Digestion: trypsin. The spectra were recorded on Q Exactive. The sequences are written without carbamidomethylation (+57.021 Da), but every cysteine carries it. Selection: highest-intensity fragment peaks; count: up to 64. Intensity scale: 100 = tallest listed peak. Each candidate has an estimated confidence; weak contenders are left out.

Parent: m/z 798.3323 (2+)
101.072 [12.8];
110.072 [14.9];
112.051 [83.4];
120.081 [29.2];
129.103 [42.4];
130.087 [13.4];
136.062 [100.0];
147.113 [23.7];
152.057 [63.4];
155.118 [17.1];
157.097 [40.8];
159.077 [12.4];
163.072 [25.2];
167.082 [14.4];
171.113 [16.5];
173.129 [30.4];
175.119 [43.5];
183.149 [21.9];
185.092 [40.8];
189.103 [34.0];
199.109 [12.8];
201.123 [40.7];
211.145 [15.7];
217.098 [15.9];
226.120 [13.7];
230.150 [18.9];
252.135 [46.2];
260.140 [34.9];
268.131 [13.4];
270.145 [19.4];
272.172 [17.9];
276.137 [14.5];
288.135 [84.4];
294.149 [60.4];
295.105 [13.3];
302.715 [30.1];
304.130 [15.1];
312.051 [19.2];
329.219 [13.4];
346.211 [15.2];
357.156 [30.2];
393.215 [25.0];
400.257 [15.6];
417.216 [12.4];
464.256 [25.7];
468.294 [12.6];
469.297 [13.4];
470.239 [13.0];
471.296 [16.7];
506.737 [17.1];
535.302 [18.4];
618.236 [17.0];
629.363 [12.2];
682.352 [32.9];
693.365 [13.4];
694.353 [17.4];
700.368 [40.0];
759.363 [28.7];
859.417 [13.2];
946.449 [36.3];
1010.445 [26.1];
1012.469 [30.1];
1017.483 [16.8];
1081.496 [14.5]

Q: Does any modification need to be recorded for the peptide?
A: Yes. To report: phosphorylation on S3 and oxidation on M14.

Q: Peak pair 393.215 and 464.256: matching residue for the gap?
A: Observed 71.041, residue mass 71.037, matched to alanine (A).

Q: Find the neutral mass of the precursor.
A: Using (m/z − 1.00728) × 2, the mass is 1594.650 Da.

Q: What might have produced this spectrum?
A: LSS[Phospho]FASDDSAAAVM[Oxidation]K (prob. 85%); alternatively LS[Phospho]SFASDDSAAAVM[Oxidation]K (prob. 5%)
The doubt is over which residue is modified.

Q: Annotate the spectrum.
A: y2 294.149, y1-H2O 129.103, b2 201.123, y10-CH4SO 946.449, a2 173.129, imm F 120.081, y10 1010.445, y4 464.256, y3 393.215, y1 147.113, b3-H3PO4 270.145, y2-CH4SO 230.150, y11-CH4SO 1017.483, y5-CH4SO 471.296, y4-CH4SO 400.257, y11 1081.496, y2-H2O 276.137, y1-NH3 130.087, y3-CH4SO 329.219, y7 693.365, y9-CH4SO 859.417, b4-H3PO4 417.216, y7-CH4SO 629.363

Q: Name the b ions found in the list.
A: b2.

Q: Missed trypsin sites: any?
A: None were missed.

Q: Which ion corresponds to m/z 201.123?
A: Peak at m/z 201.123, assigned b2: the first 2 residues (LS), charge 1+.